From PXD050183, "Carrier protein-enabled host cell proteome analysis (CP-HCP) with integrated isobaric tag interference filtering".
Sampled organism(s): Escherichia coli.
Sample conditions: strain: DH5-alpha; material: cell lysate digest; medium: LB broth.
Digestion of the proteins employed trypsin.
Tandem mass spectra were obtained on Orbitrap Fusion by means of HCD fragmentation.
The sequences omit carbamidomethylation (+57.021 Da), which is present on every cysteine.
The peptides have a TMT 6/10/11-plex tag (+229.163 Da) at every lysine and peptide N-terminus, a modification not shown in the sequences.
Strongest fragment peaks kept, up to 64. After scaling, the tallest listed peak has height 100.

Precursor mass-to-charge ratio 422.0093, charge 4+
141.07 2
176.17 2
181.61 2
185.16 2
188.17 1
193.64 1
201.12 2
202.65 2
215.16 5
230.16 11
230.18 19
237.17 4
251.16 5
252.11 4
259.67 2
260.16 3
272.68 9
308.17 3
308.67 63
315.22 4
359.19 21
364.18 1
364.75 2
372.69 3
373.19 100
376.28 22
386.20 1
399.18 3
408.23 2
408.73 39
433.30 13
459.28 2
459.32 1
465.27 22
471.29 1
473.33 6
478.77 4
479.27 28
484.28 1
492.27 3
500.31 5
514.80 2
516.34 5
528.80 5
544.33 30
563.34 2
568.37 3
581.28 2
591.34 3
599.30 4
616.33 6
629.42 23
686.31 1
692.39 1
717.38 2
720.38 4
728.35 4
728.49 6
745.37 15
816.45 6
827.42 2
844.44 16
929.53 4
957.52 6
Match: RDDEVIVLT[Dehydrated]GK, 90%
PTMs: dehydration on T9; Molecular formula: C69[13C]8H131N17[15N]2O22; Precursor error: +9.2 ppm; Matched intensity: 60%; Taxon: Escherichia coli; Neutral mass: 1684.008 Da; Order not fixed by the main ion series: none
What each peak is: 373.19 (b4++), 308.67 (b3++), 479.27 (b6++), 629.42 (y4), 376.28 (y1), 844.44 (b5), 745.37 (b4), 433.30 (y2), 957.52 (b6), 728.49 (y5), 816.45 (a5), 616.33 (b3), 251.16 (b2++), 516.34 (y3), 528.80 (b7++), 929.53 (a6), 315.22 (y4++), 728.35 (b4-NH3), 599.30 (b3-NH3), 827.42 (b5-NH3), 717.38 (a4), 141.07 (internal T[Dehydrated]G), 364.75 (y5++), 484.28 (b2-NH3), 193.64 (b1++), 364.18 (b4-H2O++)